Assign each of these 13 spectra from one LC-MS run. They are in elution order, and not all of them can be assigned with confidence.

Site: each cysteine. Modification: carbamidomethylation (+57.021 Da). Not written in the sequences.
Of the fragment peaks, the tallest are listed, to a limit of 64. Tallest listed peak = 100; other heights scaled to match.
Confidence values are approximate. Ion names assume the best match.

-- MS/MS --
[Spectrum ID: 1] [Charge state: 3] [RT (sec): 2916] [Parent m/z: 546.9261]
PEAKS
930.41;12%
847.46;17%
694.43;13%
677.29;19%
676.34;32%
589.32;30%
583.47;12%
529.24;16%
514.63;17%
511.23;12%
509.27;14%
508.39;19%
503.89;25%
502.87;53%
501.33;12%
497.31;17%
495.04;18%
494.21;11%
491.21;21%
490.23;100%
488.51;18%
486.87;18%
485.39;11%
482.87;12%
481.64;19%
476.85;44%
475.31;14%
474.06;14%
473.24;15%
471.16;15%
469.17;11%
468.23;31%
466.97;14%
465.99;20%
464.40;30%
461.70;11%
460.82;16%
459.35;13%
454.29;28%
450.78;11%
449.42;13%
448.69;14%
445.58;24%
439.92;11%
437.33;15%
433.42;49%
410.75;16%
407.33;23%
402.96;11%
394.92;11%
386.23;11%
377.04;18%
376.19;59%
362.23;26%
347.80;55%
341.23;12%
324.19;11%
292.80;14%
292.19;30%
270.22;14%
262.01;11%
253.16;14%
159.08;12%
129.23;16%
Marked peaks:
| m/z | ion |
|---|---|
| 253.16 | b(2)-17 |
| 270.22 | b(2) |
| 347.80 | b(6)-98^2 |
| 376.19 | y(3) |
| 377.04 | y(3) 13C |
| 407.33 | b(3) |
| 433.42 | b(8)-98^2 |
| 473.24 | y(4)-17 or b(8)-18^2 |
| 476.85 | b(9)-98^2 |
| 490.23 | y(4) |
| 491.21 | y(4) 13C |
| 583.47 | b(11)-98^2 |
| 589.32 | y(5) |
| 676.34 | y(6) |
| 694.43 | b(6)-98 |
| 847.46 | y(8) |
| 930.41 | y(9)-98 |
Ranking:
  LRHGFT[+79.9663]GNSVNNSR: 90%
  LRHGFTGNS[+79.9663]VNNSR: 5%
Same sequence; the site is what is uncertain.
Modified residues: phosphorylation on T6; Formula: C64H104N25O24P; Mass error: +8.6 ppm; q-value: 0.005; Protein's organism: Saccharomyces cerevisiae

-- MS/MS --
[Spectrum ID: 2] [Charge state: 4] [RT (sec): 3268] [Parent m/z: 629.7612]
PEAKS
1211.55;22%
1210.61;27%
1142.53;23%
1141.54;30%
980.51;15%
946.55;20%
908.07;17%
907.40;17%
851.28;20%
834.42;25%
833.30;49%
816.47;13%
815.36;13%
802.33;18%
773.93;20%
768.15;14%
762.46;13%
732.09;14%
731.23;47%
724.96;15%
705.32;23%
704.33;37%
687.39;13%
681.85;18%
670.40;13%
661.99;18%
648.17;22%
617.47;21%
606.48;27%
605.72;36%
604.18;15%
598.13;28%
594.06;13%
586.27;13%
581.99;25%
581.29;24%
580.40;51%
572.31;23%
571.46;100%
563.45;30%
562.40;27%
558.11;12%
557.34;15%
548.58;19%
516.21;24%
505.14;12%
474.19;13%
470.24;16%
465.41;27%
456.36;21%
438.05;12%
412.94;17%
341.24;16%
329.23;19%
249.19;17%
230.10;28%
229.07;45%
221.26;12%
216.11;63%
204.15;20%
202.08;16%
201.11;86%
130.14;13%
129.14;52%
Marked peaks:
| m/z | ion |
|---|---|
| 129.14 | y(1)-18 |
| 201.11 | a(2) |
| 204.15 | y(2) |
| 229.07 | b(2) |
| 341.24 | y(3) |
| 456.36 | y(8)-98^2 |
| 470.24 | y(4) |
| 505.14 | y(8)^2 |
| 557.34 | y(10)-98^2 |
| 598.13 | y(5) |
| 605.72 | p-98^4 |
| 670.40 | y(12)-98^2 |
| 907.40 | y(16)-98^2 |
Ranking:
  VEFTKDDDEEPSDS[+79.9663]EDKEHGK: 90%
  VEFTKDDDEEPS[+79.9663]DSEDKEHGK: 10%
Same sequence; the site is what is uncertain.
Modified residues: phosphorylation on S14; Formula: C100H151N26O48P; Mass error: +9.7 ppm; Protein's organism: Saccharomyces cerevisiae

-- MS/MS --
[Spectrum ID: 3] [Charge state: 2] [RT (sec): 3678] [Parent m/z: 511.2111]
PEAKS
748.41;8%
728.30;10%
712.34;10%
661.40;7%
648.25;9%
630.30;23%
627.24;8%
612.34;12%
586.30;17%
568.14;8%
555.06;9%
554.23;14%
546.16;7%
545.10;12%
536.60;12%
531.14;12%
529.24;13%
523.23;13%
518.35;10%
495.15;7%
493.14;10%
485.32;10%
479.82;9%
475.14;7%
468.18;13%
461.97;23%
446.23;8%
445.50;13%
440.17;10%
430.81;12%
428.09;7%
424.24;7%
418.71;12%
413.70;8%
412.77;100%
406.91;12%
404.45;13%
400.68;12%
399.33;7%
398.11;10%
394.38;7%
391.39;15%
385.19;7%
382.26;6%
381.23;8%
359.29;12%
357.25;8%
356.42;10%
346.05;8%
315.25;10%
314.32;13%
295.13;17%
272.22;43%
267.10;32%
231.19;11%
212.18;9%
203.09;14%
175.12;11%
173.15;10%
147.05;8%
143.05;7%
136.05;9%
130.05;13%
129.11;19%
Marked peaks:
| m/z | ion |
|---|---|
| 129.11 | y(1)-18 |
| 143.05 | b(2) |
| 147.05 | y(1) |
| 212.18 | b(3)-98 |
| 272.22 | b(6)-98^2 |
| 381.23 | y(3) |
| 440.17 | y(7)^2 |
| 468.18 | y(4) |
| 554.23 | b(5) |
| 630.30 | b(7)-98 |
| 712.34 | y(6) |
| 728.30 | b(7) |
Ranking:
  AAS[+79.9663]PFSSM[+15.9949]K: 99%
Modified residues: phosphorylation on S3 and oxidation on M8; Formula: C40H65N10O17PS; Mass error: +8.7 ppm; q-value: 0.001; Protein's organism: Saccharomyces cerevisiae

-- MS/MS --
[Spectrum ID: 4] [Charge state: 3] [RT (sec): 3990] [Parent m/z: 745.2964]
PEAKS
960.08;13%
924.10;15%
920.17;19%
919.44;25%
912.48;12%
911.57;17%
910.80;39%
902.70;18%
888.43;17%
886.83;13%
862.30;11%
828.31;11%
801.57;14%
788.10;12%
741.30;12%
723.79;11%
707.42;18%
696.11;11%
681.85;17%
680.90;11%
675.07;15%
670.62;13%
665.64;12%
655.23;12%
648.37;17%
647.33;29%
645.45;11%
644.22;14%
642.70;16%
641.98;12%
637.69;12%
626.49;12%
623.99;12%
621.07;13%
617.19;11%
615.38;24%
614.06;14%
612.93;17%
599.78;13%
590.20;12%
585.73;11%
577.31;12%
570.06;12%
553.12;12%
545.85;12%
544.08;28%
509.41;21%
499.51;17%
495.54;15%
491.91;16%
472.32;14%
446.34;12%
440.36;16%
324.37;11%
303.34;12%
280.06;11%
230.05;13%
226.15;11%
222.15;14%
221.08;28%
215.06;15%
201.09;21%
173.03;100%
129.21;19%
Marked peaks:
| m/z | ion |
|---|---|
| 173.03 | a(2) |
| 201.09 | b(2) |
| 440.36 | y(3) |
| 544.08 | b(5) |
| 590.20 | y(4)-17 |
| 910.80 | y(15)-98^2 |
| 920.17 | b(8) |
| 960.08 | y(15)^2 |
Ranking:
  TVDDLDNFSNHSS[+79.9663]DS[+79.9663]HRK: 30%
  TVDDLDNFSNHS[+79.9663]SDS[+79.9663]HRK: 30%
  TVDDLDNFS[+79.9663]NHSSDS[+79.9663]HRK: 20%
  TVDDLDNFSNHS[+79.9663]S[+79.9663]DSHRK: 10%
Same sequence; the site is what is uncertain.
Protein's organism: Saccharomyces cerevisiae

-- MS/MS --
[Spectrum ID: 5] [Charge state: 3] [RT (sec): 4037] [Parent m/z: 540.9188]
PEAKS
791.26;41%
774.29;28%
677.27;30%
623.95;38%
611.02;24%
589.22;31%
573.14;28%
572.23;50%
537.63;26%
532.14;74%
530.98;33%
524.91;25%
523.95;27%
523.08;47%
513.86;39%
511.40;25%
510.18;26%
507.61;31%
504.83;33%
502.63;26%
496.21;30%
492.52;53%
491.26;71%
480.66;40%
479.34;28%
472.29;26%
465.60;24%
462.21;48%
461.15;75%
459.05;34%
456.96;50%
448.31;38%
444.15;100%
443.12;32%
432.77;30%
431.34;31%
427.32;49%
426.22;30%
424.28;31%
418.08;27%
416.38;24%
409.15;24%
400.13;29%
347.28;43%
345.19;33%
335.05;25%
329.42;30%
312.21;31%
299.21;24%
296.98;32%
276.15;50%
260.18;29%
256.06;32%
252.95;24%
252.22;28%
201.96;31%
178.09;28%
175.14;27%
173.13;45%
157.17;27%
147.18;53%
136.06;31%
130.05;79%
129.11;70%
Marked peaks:
| m/z | ion |
|---|---|
| 129.11 | y(1)-18 |
| 147.18 | y(1) |
| 260.18 | y(2) |
| 276.15 | b(2) |
| 335.05 | a(3) |
| 347.28 | y(3) |
| 424.28 | b(8)-98^2 |
| 461.15 | y(4) |
| 589.22 | y(5) |
| 791.26 | y(7) |
Ranking:
  KFSVS[+79.9663]SNDSQNSLK: 40%
  KFS[+79.9663]VSSNDSQNSLK: 35%
  KFSVSS[+79.9663]NDSQNSLK: 20%
Same sequence; the site is what is uncertain.
Protein's organism: Saccharomyces cerevisiae

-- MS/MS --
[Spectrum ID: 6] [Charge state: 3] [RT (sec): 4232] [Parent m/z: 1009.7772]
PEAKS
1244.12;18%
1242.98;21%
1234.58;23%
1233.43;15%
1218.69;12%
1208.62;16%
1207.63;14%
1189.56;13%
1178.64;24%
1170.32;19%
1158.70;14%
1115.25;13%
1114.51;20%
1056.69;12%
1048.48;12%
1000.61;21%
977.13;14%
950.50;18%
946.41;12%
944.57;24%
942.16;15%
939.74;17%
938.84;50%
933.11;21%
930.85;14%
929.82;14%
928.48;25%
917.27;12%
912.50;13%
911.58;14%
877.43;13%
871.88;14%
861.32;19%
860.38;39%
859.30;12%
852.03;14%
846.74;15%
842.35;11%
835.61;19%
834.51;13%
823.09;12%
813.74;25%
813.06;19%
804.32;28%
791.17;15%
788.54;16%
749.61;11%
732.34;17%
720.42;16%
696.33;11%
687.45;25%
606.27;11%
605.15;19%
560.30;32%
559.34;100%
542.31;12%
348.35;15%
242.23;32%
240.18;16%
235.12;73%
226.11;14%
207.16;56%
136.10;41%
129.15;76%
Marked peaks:
| m/z | ion |
|---|---|
| 136.10 | imm(Y) |
| 207.16 | a(2) |
| 235.12 | b(2) |
| 348.35 | b(3) |
| 542.31 | y(5)-17 |
| 559.34 | y(5) |
| 560.30 | y(5) 13C |
| 687.45 | y(6) |
| 720.42 | b(6) |
| 788.54 | y(7) |
| 877.43 | b(15)-18^2 |
| 928.48 | y(9)-18 |
| 950.50 | b(8) |
| 977.13 | p-98^3 |
| 1158.70 | y(11)-98 |
| 1189.56 | b(10)-18 |
| 1207.63 | b(10) |
| 1234.58 | b(22)-98^2 |
Ranking:
  AYIKEDDDEKPQS[+79.9663]GDET[+79.9663]SATKPLSSR: 55%
  AYIKEDDDEKPQS[+79.9663]GDETS[+79.9663]ATKPLSSR: 40%
Same sequence; the site is what is uncertain.
Protein's organism: Saccharomyces cerevisiae

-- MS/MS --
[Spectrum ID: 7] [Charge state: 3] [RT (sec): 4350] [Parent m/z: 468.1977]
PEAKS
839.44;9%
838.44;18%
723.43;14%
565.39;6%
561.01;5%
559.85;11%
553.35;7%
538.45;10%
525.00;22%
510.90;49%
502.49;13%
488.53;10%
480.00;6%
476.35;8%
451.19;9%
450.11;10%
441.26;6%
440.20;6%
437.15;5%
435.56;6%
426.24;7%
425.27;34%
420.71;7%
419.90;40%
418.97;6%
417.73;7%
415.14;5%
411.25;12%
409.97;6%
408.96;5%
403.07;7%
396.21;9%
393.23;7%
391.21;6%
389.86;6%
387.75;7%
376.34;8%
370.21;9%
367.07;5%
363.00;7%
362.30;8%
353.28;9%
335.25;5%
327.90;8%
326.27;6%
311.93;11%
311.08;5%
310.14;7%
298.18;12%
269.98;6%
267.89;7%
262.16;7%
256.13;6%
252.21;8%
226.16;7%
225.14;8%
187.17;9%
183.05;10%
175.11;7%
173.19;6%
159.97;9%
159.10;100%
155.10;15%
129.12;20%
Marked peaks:
| m/z | ion |
|---|---|
| 159.10 | a(2) |
| 175.11 | y(1) |
| 187.17 | b(2) |
| 256.13 | b(3)-98 |
| 262.16 | y(2) |
| 327.90 | y(5)^2 |
| 362.30 | y(6)-98^2 |
| 411.25 | y(6)^2 |
| 419.90 | y(7)-98^2 |
| 425.27 | y(3) |
| 426.24 | y(3) 13C |
| 476.35 | y(8)-98^2 |
| 553.35 | y(4) |
| 559.85 | y(9)-98^2 |
| 723.43 | y(6)-98 |
| 838.44 | y(7)-98 |
| 839.44 | y(7)-98 13C |
Ranking:
  SVS[+79.9663]IDS[+79.9663]TKYSR: 50%
  S[+79.9663]VSIDS[+79.9663]TKYSR: 25%
  SVS[+79.9663]IDST[+79.9663]KYSR: 15%
  S[+79.9663]VSIDST[+79.9663]KYSR: 5%
Same sequence; the site is what is uncertain.
Protein's organism: Saccharomyces cerevisiae

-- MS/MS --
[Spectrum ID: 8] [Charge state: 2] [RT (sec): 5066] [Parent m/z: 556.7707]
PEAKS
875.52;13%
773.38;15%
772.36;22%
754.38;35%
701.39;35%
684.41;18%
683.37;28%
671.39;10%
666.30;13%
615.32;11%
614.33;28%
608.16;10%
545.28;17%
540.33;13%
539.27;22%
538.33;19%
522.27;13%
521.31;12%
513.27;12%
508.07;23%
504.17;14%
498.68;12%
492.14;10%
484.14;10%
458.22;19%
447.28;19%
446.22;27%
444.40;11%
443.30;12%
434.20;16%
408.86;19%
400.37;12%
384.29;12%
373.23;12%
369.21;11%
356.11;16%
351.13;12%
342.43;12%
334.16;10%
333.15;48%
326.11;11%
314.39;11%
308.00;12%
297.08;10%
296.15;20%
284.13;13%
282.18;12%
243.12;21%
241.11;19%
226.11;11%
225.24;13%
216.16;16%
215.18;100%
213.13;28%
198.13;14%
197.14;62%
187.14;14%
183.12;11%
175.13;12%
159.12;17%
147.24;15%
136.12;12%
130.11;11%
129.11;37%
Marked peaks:
| m/z | ion |
|---|---|
| 129.11 | y(1)-18 |
| 147.24 | y(1) |
| 215.18 | a(2) |
| 225.24 | b(2)-18 |
| 243.12 | b(2) |
| 296.15 | b(3)-18 |
| 333.15 | y(3) |
| 373.23 | a(4) |
| 400.37 | y(7)^2 |
| 446.22 | y(4) |
| 545.28 | y(5) |
| 614.33 | y(6)-98 |
| 615.32 | y(6)-98 13C |
| 701.39 | y(7)-98 |
| 772.36 | y(8)-98 |
Ranking:
  EIASS[+79.9663]VIGEK: 65%
  EIAS[+79.9663]SVIGEK: 30%
Same sequence; the site is what is uncertain.
Protein's organism: Saccharomyces cerevisiae

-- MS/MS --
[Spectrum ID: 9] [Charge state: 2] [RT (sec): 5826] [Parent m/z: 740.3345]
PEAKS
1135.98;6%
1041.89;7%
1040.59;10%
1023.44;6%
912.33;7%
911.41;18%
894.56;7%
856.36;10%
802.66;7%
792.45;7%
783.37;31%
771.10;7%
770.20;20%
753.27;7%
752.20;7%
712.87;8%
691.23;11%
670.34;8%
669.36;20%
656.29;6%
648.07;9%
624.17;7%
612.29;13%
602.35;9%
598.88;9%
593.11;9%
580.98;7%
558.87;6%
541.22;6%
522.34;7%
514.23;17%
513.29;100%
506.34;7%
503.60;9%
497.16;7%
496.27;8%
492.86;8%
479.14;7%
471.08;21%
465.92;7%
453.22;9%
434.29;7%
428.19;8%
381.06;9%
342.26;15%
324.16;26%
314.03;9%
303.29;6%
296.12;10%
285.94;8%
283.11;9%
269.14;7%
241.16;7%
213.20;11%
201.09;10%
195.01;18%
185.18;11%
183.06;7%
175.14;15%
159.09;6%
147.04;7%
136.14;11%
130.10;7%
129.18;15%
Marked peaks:
| m/z | ion |
|---|---|
| 175.14 | y(1) |
| 213.20 | b(2)-98 |
| 283.11 | a(2) |
| 303.29 | y(2) |
| 342.26 | b(3)-98 |
| 471.08 | b(4)-98 |
| 496.27 | y(4)-17 |
| 513.29 | y(4) |
| 514.23 | y(4) 13C |
| 541.22 | a(4) |
| 612.29 | y(5) |
| 669.36 | y(6) |
| 670.34 | y(6) 13C |
| 691.23 | p-98^2 |
| 770.20 | b(7)-98 |
| 771.10 | b(7)-98 13C |
| 783.37 | y(7) |
| 894.56 | y(8)-17 |
| 911.41 | y(8) |
| 912.33 | y(8) 13C |
| 1023.44 | y(9)-17 |
| 1040.59 | y(9) |
Ranking:
  [+42.0106]-ST[+79.9663]EEQNGVPLQR: 60%
  [+42.0106]-S[+79.9663]TEEQNGVPLQR: 40%
Same sequence; the site is what is uncertain.
Protein's organism: Saccharomyces cerevisiae

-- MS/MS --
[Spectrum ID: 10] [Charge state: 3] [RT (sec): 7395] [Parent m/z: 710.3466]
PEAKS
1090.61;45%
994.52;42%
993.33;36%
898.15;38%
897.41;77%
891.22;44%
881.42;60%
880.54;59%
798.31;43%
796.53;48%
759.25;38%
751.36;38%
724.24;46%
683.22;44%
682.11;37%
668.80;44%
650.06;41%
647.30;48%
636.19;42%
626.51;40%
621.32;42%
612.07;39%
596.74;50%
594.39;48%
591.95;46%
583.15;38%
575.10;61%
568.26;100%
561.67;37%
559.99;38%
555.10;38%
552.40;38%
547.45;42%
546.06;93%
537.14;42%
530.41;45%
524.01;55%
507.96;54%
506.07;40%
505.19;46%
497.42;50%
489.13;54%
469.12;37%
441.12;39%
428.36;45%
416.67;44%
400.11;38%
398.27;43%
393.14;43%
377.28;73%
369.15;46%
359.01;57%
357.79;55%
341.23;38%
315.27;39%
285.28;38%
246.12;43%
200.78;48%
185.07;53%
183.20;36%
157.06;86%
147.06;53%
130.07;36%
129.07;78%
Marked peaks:
| m/z | ion |
|---|---|
| 129.07 | y(1)-18 |
| 147.06 | y(1) |
| 246.12 | y(2) |
| 393.14 | y(3) |
| 546.06 | y(9)^2 |
| 636.19 | y(5) |
| 647.30 | y(11)^2 |
| 724.24 | b(6) |
| 751.36 | y(6) |
| 880.54 | y(7) |
| 993.33 | y(8) |
| 1090.61 | y(9) |
Ranking:
  KSS[+79.9663]IIDIDSPLEDNEFVK: 55%
  KS[+79.9663]SIIDIDSPLEDNEFVK: 40%
Same sequence; the site is what is uncertain.
Protein's organism: Saccharomyces cerevisiae

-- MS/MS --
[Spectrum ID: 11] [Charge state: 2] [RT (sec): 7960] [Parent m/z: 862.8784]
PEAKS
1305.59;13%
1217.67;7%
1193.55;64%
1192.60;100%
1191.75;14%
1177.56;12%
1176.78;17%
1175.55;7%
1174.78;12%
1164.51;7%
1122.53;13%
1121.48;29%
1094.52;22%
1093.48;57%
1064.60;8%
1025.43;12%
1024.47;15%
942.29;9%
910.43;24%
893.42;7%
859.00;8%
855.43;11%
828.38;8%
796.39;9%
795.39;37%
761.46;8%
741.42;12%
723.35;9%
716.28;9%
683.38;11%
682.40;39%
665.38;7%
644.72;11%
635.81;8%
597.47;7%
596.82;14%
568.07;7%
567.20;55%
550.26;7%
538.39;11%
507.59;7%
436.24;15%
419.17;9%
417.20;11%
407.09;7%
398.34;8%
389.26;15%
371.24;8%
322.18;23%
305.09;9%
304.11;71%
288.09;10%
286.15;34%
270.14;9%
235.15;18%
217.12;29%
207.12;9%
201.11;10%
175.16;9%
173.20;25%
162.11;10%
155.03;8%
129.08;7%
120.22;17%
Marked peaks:
| m/z | ion |
|---|---|
| 175.16 | y(1) |
| 207.12 | a(2) |
| 217.12 | b(2)-18 |
| 235.15 | b(2) |
| 304.11 | b(3)-18 or y(2)-18 |
| 322.18 | b(3) or y(2) |
| 417.20 | b(4)-18 |
| 419.17 | y(3)-17 |
| 436.24 | y(3) |
| 550.26 | y(4)-17 |
| 567.20 | y(4) |
| 568.07 | y(4) 13C |
| 665.38 | y(5)-17 |
| 682.40 | y(5) |
| 795.39 | y(6) |
| 796.39 | y(6) 13C |
| 893.42 | y(7)-17 |
| 910.43 | y(7) |
| 1024.47 | y(8) |
| 1093.48 | y(9)-98 |
| 1094.52 | y(9)-98 13C |
| 1192.60 | y(10)-98 |
| 1193.55 | y(10)-98 13C |
| 1305.59 | b(12)-98 or y(11)-98 |
Ranking:
  FSSIVS[+79.9663]NDIDMNFR: 98%
Modified residues: phosphorylation on S6; Formula: C71H110N19O27PS; Mass error: +8.4 ppm; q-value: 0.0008; Protein's organism: Saccharomyces cerevisiae

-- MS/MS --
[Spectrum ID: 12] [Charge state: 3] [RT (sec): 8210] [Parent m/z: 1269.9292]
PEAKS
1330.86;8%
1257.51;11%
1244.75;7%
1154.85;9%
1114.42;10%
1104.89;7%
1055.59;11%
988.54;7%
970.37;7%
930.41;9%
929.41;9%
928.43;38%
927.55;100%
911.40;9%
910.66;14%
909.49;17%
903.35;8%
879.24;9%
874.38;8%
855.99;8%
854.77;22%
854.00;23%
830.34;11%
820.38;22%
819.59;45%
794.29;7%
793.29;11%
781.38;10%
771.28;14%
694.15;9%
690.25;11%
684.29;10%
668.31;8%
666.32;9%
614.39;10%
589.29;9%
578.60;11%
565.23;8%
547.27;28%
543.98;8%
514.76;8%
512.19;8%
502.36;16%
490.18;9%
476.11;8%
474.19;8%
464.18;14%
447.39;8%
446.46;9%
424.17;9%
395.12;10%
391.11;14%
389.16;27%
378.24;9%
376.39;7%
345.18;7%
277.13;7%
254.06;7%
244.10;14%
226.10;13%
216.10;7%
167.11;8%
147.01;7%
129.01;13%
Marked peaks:
| m/z | ion |
|---|---|
| 129.01 | y(1)-18 |
| 147.01 | y(1) |
| 376.39 | y(4) |
| 464.18 | y(10)^2 |
| 490.18 | y(5) |
| 547.27 | b(5) |
| 589.29 | y(6) |
| 666.32 | a(6) or y(14)^2 |
| 694.15 | b(6) |
| 793.29 | b(7) |
| 794.29 | b(7) 13C |
| 830.34 | y(9) |
| 854.00 | y(18)-98^2 |
| 903.35 | y(18)^2 |
| 909.49 | y(10)-18 or a(9) |
| 927.55 | y(10) |
| 928.43 | y(10) 13C |
| 1055.59 | y(11) |
| 1330.86 | y(14) |
Ranking:
  DSTNEFVGSPSLTS[+79.9663]PQYIPS[+79.9663]PLSSTKPPGSVNSAAK: 35%
  DSTNEFVGS[+79.9663]PSLTSPQYIPS[+79.9663]PLSSTKPPGSVNSAAK: 35%
  DSTNEFVGSPS[+79.9663]LTSPQYIPS[+79.9663]PLSSTKPPGSVNSAAK: 5%
  DSTNEFVGSPSLT[+79.9663]SPQYIPS[+79.9663]PLSSTKPPGSVNSAAK: 5%
Same sequence; the site is what is uncertain.

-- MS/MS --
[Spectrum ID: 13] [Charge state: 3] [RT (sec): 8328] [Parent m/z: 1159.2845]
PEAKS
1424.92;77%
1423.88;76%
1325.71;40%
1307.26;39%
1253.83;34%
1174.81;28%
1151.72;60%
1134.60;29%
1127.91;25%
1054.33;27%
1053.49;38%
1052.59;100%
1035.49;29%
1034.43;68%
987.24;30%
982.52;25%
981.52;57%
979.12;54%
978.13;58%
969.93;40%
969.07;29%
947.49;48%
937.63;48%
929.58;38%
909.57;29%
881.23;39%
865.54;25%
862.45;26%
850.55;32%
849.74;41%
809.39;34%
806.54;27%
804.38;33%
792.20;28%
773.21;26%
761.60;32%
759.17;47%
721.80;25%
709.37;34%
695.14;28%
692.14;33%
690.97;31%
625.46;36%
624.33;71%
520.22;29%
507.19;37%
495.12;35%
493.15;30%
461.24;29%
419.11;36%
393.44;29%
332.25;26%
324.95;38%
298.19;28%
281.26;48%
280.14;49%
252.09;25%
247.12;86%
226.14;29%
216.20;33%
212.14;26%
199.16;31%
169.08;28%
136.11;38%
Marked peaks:
| m/z | ion |
|---|---|
| 136.11 | imm(Y) |
| 199.16 | a(2) |
| 332.25 | y(3) |
| 520.22 | y(5) or b(9)^2 |
| 773.21 | y(16)-98^2 |
| 809.39 | y(8) |
| 862.45 | y(9)-18 |
| 937.63 | b(8) |
| 981.52 | y(10) |
| 982.52 | y(10) 13C |
| 1052.59 | y(11) |
| 1053.49 | y(11) 13C |
| 1134.60 | y(12)-17 |
| 1151.72 | y(12) |
| 1253.83 | b(11) |
| 1423.88 | b(13) |
| 1424.92 | b(13) 13C |
Ranking:
  LLYSPLIHTQSAVPVTIS[+79.9663]PNLVATATSTTSANK: 65%
  LLYSPLIHTQSAVPVT[+79.9663]ISPNLVATATSTTSANK: 5%
  LLYSPLIHTQS[+79.9663]AVPVTISPNLVATATSTTSANK: 5%
Same sequence; the site is what is uncertain.

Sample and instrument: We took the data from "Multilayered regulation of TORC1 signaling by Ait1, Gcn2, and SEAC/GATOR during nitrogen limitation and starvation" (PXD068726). Derived from Saccharomyces cerevisiae. The proteins underwent trypsin digestion. The spectra were recorded on Orbitrap Fusion Lumos. Fragment masses are of low resolution, good to about 0.5 m/z.